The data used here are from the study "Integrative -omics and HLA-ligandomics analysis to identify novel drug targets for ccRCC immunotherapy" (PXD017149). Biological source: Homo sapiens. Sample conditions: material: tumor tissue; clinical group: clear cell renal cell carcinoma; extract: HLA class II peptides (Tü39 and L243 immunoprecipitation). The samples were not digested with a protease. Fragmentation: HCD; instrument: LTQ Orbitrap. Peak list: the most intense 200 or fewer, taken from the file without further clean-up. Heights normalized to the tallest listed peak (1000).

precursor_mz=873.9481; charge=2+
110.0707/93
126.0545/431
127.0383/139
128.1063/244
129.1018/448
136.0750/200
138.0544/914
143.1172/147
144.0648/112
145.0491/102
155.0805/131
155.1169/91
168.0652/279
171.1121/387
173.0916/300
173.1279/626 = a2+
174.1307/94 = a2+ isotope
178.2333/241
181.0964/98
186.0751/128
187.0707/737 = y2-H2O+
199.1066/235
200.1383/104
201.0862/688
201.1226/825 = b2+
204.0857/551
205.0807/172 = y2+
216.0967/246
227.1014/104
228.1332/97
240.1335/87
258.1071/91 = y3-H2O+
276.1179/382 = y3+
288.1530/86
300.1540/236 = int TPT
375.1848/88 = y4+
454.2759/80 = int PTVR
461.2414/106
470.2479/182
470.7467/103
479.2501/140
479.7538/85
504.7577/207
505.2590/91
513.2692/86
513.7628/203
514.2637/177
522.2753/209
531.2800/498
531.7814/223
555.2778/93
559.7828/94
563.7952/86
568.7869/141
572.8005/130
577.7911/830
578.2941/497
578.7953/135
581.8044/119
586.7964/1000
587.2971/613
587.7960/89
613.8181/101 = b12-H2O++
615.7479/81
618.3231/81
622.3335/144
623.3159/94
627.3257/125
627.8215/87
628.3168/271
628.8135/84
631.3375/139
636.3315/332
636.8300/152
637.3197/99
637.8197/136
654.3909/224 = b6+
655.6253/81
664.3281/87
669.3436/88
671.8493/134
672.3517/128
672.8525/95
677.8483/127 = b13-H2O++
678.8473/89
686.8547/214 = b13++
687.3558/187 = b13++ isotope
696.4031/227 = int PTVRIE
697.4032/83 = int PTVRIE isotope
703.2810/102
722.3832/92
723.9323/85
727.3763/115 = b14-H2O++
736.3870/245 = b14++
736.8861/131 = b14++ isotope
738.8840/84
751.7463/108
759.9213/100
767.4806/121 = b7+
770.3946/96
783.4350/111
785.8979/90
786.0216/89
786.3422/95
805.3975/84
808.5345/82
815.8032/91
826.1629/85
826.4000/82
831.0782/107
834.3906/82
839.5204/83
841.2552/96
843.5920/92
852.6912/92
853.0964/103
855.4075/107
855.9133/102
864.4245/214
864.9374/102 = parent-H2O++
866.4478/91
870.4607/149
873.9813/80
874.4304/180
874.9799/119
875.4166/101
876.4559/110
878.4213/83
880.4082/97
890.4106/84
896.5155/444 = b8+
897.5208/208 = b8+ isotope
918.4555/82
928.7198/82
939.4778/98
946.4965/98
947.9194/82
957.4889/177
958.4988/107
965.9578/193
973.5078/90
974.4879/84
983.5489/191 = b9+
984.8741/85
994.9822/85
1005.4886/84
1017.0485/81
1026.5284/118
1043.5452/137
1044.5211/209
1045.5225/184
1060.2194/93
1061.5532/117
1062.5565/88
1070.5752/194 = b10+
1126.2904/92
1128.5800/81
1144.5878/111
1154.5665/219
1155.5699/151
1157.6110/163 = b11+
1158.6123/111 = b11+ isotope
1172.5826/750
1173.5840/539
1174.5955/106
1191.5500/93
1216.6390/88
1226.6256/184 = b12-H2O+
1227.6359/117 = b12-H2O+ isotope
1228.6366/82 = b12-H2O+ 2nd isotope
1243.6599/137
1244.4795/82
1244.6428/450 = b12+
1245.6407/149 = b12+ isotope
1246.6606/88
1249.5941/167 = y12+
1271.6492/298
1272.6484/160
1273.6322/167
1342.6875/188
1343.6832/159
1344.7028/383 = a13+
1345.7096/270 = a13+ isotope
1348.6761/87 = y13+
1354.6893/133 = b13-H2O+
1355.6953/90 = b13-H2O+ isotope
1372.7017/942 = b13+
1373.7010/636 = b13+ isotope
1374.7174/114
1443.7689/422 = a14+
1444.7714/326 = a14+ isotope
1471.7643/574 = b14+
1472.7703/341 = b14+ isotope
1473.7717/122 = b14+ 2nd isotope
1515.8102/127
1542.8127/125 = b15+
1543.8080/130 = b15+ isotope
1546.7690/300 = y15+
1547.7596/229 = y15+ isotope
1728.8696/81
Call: VTPTVRIESSSSQVAEG
Reliability: very strong, 99%
Also possible: n/a
Calculated monoisotopic mass: 1745.8796 Da; Error: +1.2 ppm; Matched intensity: 34%; Backbone bonds with an ion: 13 of 16; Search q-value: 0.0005; From protein: Basement membrane-specific heparan sulfate proteoglycan core protein (HSPG2, P98160); Residues: 2435-2451; Species: Homo sapiens; Observed mass: 1745.882 Da; Residues the ladder does not order: V1-T2, P3-T4, E16-G17